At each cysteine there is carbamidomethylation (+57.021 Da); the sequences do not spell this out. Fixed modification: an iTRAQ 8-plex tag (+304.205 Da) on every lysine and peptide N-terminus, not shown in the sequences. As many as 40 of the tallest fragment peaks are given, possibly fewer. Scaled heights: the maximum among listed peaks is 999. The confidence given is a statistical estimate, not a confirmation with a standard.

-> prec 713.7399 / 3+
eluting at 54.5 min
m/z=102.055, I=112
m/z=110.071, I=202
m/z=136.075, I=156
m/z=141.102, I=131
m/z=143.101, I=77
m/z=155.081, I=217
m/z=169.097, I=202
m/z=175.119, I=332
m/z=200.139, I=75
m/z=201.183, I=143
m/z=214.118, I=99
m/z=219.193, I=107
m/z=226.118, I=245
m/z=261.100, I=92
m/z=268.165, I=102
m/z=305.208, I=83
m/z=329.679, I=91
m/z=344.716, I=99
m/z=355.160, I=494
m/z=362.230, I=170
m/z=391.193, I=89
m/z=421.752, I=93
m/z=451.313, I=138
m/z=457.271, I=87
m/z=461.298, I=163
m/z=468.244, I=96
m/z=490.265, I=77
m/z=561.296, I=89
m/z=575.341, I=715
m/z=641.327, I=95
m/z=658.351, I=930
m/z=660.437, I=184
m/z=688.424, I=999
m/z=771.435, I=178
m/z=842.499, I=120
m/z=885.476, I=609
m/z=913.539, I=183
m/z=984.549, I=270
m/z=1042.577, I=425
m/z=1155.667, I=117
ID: GVNLPGAELVNLPAVSER
Probability correct: 99%
Close rivals: none close
PTMs: only the fixed ones | Calculated mass: 2138.2002 Da | Bond coverage: 15 of 17 | Observed mass: 2138.198 Da | Residues whose order the peaks leave open: P5-G6, S16-E17
Annotated peaks: 102.055 is immonium E | 141.102 is internal-PA-CO | 155.081 is internal-PG | 169.097 is internal-PA | 175.119 is y1 | 214.118 is internal-VN | 226.118 is internal-PGA | 268.165 is internal-LPG | 329.679 is y6++ | 355.160 is internal-PGAE | 362.230 is b1 | 391.193 is y3 | 461.298 is b2 | 468.244 is internal-PGAEL | 490.265 is y4 | 561.296 is y5 | 575.341 is b3 | 641.327 is y6-NH3 | 658.351 is y6 | 660.437 is a4 | 688.424 is b4 | 771.435 is y7 | 842.499 is b6 | 885.476 is y8 | 913.539 is b7 | 984.549 is y9 | 1042.577 is b8 | 1155.667 is b9

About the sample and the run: The digesting enzyme was trypsin. Instrument | Q Exactive.